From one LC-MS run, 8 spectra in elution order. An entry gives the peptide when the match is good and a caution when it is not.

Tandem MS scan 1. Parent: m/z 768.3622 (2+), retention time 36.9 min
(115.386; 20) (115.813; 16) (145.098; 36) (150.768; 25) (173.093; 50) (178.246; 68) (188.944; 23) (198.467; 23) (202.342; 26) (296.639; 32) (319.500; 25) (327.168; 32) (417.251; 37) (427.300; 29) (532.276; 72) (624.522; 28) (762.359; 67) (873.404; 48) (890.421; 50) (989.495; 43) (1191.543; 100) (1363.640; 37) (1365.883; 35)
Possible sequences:
1. TATASDVQTEN(+0.98)GNVK, confident
Protein's organism: Caenorhabditis elegans
Peak labels: a2 = 145.10 | b2 = 173.09 | b4-H2O = 327.17 | y4 = 417.25 | y5 = 532.28 | y7 = 762.36 | y8-NH3 = 873.40 | y8 = 890.42 | y9 = 989.50 | y11 = 1191.54 | y13 = 1363.64

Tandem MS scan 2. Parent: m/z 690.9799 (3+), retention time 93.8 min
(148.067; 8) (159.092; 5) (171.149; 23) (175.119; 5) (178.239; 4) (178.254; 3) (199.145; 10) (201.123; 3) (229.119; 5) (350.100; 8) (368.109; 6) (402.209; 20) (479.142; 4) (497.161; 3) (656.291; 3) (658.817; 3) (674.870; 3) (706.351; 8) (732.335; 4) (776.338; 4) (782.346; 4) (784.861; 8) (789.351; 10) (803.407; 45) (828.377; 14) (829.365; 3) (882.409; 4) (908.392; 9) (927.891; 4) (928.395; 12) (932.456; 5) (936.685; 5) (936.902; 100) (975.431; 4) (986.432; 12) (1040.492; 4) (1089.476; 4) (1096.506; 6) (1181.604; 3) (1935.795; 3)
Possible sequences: no peptide assigned

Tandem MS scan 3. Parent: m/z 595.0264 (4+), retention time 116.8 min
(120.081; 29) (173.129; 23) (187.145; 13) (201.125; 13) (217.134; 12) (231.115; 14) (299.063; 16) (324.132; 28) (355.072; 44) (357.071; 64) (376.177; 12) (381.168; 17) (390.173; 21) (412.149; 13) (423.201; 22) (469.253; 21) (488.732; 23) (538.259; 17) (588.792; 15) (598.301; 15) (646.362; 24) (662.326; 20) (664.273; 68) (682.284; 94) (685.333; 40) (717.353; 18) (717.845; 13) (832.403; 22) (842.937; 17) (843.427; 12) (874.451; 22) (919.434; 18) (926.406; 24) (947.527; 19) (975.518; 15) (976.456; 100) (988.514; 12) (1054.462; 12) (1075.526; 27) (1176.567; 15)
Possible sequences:
1. DAHVN(+0.98)GSPFQFTVGSFSEGGAHK, fairly confident
Protein's organism: Caenorhabditis elegans
Peak labels: imm. F = 120.08 | internal-TV-CO = 173.13 | internal-TV = 201.13 | b3 = 324.13 | b8-H2O²⁺ = 381.17 | b8²⁺ = 390.17 | b4 = 423.20 | y5 = 469.25 | y10²⁺ = 488.73 | y11²⁺ = 538.26 | y12²⁺ = 588.79 | y6 = 598.30 | y13²⁺ = 662.33 | b7-H2O = 664.27 | b7 = 682.28 | y7 = 685.33 | y14-H2O²⁺ = 717.35 | y14-NH3²⁺ = 717.85 | y8 = 832.40 | y9 = 919.43 | b9 = 926.41 | y10 = 976.46 | b10 = 1054.46 | y11 = 1075.53 | y12 = 1176.57

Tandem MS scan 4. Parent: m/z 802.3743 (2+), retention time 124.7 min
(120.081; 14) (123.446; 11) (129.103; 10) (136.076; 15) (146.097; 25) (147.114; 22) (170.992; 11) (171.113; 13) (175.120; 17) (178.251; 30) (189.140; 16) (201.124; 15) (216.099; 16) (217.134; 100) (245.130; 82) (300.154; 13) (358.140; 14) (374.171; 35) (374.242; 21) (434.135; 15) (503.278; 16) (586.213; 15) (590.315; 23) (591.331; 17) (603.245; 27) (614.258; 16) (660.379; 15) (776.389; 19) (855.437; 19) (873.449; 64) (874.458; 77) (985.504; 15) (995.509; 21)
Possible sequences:
1. (+26.02)-FAENDQPWSENIK, fairly confident
Protein's organism: Caenorhabditis elegans
Peak labels: imm. F = 120.08 | y1-H2O = 129.10 | a1 = 146.10 | y1 = 147.11 | a2 = 217.13 | b2 = 245.13 | b3 = 374.17 | y3 = 374.24 | y4 = 503.28 | b5-NH3 = 586.21 | y5 = 590.32 | b5 = 603.25 | internal-PWSEN = 614.26 | y6 = 776.39 | y7-H2O = 855.44 | y7 = 873.45

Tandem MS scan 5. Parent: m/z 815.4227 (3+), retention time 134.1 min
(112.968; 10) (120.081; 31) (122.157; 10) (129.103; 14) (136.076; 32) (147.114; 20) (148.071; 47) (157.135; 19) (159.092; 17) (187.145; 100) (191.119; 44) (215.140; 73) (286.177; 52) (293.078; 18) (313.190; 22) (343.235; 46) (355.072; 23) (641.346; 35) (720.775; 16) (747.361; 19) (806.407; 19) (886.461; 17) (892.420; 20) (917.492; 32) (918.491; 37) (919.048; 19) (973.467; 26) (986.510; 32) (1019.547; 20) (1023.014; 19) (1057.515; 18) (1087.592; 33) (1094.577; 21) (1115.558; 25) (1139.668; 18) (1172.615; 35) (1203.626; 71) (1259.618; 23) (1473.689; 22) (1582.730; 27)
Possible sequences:
1. TIALVSDTAVYHWSIEGDAAPVK at M+1, fairly confident
Protein's organism: Caenorhabditis elegans
Peak labels: y1-H2O = 129.10 | imm. Y = 136.08 | y1 = 147.11 | imm. W = 159.09 | a2 = 187.15 | b2 = 215.14 | b3 = 286.18 | y3 = 343.24 | y18²⁺ = 973.47 | y10 = 986.51 | y19²⁺ = 1023.01 | y11 = 1172.62

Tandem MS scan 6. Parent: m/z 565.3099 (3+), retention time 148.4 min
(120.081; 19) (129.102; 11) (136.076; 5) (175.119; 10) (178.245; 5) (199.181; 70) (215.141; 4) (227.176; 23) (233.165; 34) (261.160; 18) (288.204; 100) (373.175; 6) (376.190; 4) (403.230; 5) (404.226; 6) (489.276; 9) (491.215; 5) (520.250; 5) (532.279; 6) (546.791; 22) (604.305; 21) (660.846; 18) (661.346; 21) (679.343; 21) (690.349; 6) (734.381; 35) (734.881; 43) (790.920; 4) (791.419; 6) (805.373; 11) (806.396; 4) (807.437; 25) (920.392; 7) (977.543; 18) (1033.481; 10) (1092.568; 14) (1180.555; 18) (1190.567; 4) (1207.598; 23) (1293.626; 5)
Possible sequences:
1. LLFLDN(+0.98)GIKFEDIR, confident
Peak labels: imm. F = 120.08 | y1 = 175.12 | a2 = 199.18 | b2 = 227.18 | internal-LF-CO = 233.17 | internal-LF = 261.16 | y2 = 288.20 | internal-FLD = 376.19 | y3 = 403.23 | y6²⁺ = 404.23 | y8²⁺ = 489.28 | internal-FLDN(+0.98) = 491.22 | y4 = 532.28 | y9²⁺ = 546.79 | y10²⁺ = 604.31 | y11²⁺ = 660.85 | y11²⁺+i = 661.35 | y5 = 679.34 | y12²⁺ = 734.38 | y12²⁺+i = 734.88 | y13²⁺ = 790.92 | y13²⁺+i = 791.42 | y6 = 807.44 | y8 = 977.54 | y9 = 1092.57 | y10-NH3 = 1190.57 | y10 = 1207.60

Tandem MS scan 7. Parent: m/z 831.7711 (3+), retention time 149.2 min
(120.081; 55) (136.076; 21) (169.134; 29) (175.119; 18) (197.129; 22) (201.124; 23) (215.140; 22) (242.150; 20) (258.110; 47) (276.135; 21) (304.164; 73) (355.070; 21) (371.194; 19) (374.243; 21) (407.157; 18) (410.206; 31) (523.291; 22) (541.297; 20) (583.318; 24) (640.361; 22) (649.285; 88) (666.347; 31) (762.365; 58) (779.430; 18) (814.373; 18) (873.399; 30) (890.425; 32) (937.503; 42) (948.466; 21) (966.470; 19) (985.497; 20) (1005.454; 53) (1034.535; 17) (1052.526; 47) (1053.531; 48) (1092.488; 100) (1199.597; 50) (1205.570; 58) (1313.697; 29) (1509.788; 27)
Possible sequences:
1. EQIGIVSQEPVLFDGTIYENIK at M+1, fairly confident
Protein's organism: Caenorhabditis elegans
Peak labels: imm. F = 120.08 | imm. Y = 136.08 | b2 = 258.11 | b3 = 371.19 | y3 = 374.24 | internal-YEN = 407.16 | b4-H2O = 410.21 | b5-H2O = 523.29 | b5 = 541.30 | b6 = 640.36 | y5 = 666.35 | y6 = 779.43 | y8 = 937.50 | y9 = 1052.53 | y9+i = 1053.53 | y10 = 1199.60

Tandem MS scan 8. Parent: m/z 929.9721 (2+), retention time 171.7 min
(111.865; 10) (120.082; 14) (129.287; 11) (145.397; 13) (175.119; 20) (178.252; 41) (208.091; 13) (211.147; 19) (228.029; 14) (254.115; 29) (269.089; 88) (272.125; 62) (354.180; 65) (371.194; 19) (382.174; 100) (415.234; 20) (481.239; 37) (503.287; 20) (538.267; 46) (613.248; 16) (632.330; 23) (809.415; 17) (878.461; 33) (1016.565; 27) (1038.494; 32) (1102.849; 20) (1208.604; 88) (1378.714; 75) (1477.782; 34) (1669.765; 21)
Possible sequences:
1. N(-17.03)NGIVGLGLC(+57.02)FVEENLK, doubtful
2. NN(-17.03)GIVGLGLC(+57.02)FVEENLK, doubtful
Peak labels for the first candidate: imm. F = 120.08 | b3 = 269.09 | a4 = 354.18 | b4 = 382.17 | b5 = 481.24 | y4 = 503.29 | b6 = 538.27 | y5 = 632.33 | y7 = 878.46 | y8 = 1038.49 | y10 = 1208.60 | y12 = 1378.71 | y13 = 1477.78

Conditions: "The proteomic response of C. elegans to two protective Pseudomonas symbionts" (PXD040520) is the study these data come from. Taxonomy: Caenorhabditis elegans. About 1,500 worms per replicate were lysed with SDS/guanidinium buffer, sonicated with glass beads, reduced, alkylated and digested by SP3. Label-free DDA HCD nanoLC-MS/MS used a 2 h gradient on a 50 cm C18 column with an Orbitrap Fusion Lumos. Sample conditions: material: whole body; genotype: wild type; treatment: Pseudomonas lurida MYb11; time: 12 h post L4 (young adult); medium: peptone-free medium plates. Protease: trypsin. Fragment spectra were generated by HCD and measured on Orbitrap Fusion Lumos.